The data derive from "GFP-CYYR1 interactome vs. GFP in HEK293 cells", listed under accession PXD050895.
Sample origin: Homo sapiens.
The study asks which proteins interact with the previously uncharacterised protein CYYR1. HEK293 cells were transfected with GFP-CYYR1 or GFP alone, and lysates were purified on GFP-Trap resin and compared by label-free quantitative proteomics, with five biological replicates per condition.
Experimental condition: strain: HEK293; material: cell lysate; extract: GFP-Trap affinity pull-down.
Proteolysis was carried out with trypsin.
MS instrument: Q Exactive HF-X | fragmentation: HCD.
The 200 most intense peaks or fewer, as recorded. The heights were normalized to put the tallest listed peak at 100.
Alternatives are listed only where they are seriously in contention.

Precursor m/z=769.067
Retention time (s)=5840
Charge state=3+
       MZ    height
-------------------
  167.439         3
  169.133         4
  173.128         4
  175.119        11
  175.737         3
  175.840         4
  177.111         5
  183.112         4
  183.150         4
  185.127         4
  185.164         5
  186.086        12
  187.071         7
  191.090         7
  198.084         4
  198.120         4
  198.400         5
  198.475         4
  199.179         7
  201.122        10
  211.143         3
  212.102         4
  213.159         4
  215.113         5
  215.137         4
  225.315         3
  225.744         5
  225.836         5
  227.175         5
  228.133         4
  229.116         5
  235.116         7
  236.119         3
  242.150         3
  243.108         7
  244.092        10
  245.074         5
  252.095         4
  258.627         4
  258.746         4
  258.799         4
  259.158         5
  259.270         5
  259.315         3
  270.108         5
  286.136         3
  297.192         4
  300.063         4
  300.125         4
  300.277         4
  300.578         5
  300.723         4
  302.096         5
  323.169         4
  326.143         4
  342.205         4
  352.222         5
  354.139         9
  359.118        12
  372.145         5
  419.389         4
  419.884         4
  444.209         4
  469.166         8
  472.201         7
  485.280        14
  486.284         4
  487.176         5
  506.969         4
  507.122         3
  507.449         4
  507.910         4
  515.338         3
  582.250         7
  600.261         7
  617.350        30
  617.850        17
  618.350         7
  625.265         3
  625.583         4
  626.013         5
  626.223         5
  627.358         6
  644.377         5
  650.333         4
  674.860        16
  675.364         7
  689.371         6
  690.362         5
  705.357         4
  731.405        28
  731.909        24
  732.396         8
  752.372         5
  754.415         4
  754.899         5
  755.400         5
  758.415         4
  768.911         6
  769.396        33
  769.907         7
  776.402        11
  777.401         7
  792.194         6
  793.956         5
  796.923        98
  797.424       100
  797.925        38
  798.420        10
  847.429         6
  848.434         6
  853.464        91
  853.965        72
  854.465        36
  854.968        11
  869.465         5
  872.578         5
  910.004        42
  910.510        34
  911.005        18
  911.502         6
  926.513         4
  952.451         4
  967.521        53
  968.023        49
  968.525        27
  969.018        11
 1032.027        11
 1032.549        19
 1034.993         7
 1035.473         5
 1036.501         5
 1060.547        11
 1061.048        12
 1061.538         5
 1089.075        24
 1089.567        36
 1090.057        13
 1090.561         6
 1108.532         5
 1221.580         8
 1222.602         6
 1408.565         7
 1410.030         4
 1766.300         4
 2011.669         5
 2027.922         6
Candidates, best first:
#1 GAGGEDLIMLDIYAIEELRAR (confidence 0.99)
PTMs: none
Calculated mass: 2304.1784 Da
Cleavages seen: 13 of 20
Source protein: Alanine--tRNA ligase, cytoplasmic (AARS1, P49588)
Residues the ladder does not order: G1-A2, I12-E16, L18-A20
What each peak is: y13++ isotope 797.424; y13++ 796.923; y14++ 853.464; y14++ isotope 853.965; y16++ 967.521; y16++ isotope 968.023; y15++ 910.004; y13++ 2nd isotope 797.925; y14++ 2nd isotope 854.465; y19++ isotope 1089.567; y15++ isotope 910.510; y10++ 617.350; y12++ 731.405; y16++ 2nd isotope 968.525; y19++ 1089.075; y12++ isotope 731.909; y15++ 2nd isotope 911.005; y10++ isotope 617.850; y11++ 674.860; internal GGED 359.118; b3+ 186.086; y18++ isotope 1061.048; y18++ 1060.547; y14++ 3rd isotope 854.968; y1+ 175.119; y17++ 1032.027; internal DL-CO 201.122; y13++ 3rd isotope 798.420; internal GGE 244.092; b5-H2O+ 354.139; b6-H2O+ 469.166; y11++ isotope 675.364; b7+ 600.261; b4+ 243.108; internal GE 187.071; b7-H2O+ 582.250; internal LI-CO 199.179; y10++ 2nd isotope 618.350; y5-NH3+ 627.358; y15++ 3rd isotope 911.502; y5+ 644.377; internal LI 227.175; b6+ 487.176; internal ED 245.074; internal GED 302.096; a4+ 215.113; internal DL 229.116; b5+ 372.145; y7-NH3+ 869.465; internal AI 185.127; y4+ 515.338